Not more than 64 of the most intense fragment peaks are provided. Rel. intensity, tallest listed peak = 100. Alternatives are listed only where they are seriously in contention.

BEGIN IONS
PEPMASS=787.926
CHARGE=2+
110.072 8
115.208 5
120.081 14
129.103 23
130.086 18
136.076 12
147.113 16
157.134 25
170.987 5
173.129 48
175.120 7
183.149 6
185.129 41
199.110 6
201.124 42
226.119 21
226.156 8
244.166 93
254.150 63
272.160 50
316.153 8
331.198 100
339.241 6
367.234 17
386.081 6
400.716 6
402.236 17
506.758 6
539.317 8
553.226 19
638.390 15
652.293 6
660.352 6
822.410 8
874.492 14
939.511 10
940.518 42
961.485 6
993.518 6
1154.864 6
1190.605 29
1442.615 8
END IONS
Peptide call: ALSLPTGLGIVC[Trioxidation]ASPK
Match confidence: 0.90
Modified residues: trioxidation on C12 | Share of listed intensity explained: 74% | From protein: Serine--glyoxylate aminotransferase (AGT1, Q56YA5) | Precursor neutral mass: 1573.837 Da
Assignments:
y1-H2O: 129.10
y1-NH3: 130.09
y1: 147.11
a2: 157.13
int(LS-CO): 173.13
b2: 185.13
int(PT): 199.11
int(LS): 201.12
y2-H2O: 226.16
y2: 244.17
b3-H2O: 254.15
b3: 272.16
y3: 331.20
b4-H2O: 367.23
y4: 402.24
int(PTGLGI): 539.32
y5: 553.23
y6: 652.29
y8: 822.41
y12: 1190.61

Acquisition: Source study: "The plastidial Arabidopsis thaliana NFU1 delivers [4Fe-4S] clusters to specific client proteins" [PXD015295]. Sample source (organism): Arabidopsis thaliana. Sample details: material: seedlings; time: 14 days; extract: anti-GFP co-immunoprecipitate. Proteins were digested with trypsin. Spectrometer: Q Exactive. Processing: isotope clusters collapsed and converted to charge 1; other peaks left as measured.